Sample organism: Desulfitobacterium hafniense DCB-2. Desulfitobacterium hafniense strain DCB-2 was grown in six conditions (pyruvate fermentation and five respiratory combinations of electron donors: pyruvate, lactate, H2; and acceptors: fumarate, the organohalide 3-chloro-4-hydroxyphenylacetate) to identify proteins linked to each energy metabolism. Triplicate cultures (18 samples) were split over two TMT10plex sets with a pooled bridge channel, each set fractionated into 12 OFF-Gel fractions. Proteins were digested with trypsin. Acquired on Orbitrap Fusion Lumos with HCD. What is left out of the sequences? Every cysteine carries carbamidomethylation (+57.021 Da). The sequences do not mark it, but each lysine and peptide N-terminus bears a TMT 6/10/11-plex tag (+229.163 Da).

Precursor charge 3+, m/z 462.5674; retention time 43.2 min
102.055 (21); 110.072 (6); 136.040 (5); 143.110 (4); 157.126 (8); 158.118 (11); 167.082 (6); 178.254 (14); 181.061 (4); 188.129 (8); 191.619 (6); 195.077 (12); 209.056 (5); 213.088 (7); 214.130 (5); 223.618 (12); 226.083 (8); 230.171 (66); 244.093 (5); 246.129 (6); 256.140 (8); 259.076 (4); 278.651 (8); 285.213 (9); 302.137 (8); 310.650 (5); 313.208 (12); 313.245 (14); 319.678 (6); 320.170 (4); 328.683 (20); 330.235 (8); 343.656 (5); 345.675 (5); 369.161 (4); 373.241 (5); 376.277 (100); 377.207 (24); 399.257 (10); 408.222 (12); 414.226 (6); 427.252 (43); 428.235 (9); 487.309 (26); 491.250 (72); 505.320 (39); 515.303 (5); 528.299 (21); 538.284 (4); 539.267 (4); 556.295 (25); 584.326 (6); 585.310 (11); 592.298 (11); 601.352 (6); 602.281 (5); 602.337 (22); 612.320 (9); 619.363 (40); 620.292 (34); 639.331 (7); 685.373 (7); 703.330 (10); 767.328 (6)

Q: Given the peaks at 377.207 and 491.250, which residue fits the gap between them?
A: Here the gap is 114.043, a match for asparagine (N) with its residue mass of 114.043.

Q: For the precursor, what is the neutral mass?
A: The calculation (m/z − 1.00728) × 3 returns 1384.680 Da.

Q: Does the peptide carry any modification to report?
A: Affirmative: oxidation on M1 and oxidation on M4.

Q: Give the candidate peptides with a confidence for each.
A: M[Oxidation]NEM[Oxidation]NEK
How sure: 99%

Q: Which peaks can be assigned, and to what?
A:
376.277: y1
491.250: b2
230.171: whole tag
427.252: b2-CH4SO
619.363: y3
505.320: y2
620.292: b3
487.309: y2-H2O
556.295: b3-CH4SO
377.207: b1
602.337: y3-NH3
102.055: imm. E
592.298: a3
703.330: b4-CH4SO
256.140: y4^3
226.083: int(NE-H2O)
601.352: y3-H2O
767.328: b4
602.281: b3-H2O
244.093: int(NE)